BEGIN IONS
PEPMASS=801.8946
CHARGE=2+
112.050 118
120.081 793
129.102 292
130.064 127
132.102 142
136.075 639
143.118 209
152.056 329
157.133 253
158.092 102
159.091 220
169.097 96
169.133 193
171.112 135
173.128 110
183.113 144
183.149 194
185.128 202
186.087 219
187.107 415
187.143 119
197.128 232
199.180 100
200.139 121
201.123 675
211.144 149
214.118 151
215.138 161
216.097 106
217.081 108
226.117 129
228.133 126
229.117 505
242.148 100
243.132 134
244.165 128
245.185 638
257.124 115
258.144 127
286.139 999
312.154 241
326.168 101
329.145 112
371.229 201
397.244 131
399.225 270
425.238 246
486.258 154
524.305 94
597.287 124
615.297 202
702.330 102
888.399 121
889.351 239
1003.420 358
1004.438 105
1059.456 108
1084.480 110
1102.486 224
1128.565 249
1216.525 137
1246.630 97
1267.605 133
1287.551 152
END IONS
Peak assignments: 132.10 (y1); 245.19 (y2); 229.12 (b2); 286.14 (b3); 399.23 (b4); 486.26 (b5); 615.30 (b6); 702.33 (b7); 888.40 (b9); 1003.42 (b10); 1102.49 (b11); 1216.53 (b12); 597.29 (b6-H2O); 1084.48 (b11-H2O); 201.12 (a2); 258.14 (a3); 371.23 (a4); 257.12 (int(NAA)); 329.15 (int(DVN))
Top candidate: DLGLSESGEDVNAAIL, 99%
Modified residues: none
Calculated monoisotopic mass: 1601.7784 Da
Error: -2.4 ppm
Bonds covered: 12 of 15
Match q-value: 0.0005
Protein match: Protein disulfide-isomerase A4 (Pdia4, P08003)
Protein's organism: Mus musculus
Termini: one end was not made by the enzyme
Order not shown by the fragments: D1-L2, G8-E9

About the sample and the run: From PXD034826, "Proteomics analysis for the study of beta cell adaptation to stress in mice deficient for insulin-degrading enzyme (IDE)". The origin of the sample is Mus musculus. Islets (~100 per mouse) lysed in RIPA, ethanol-precipitated, reduced/alkylated (TCEP/CAA), trypsin digested; nanoLC on 50 cm C18 column, 180 min gradient, Q Exactive Plus, top-10 data-dependent HCD, triplicate injections. The sample: strain: NOD; material: pancreatic islets. The proteins had been digested by trypsin. Multiply charged fragments may be listed at their singly charged m/z, since the data were charge-deconvoluted.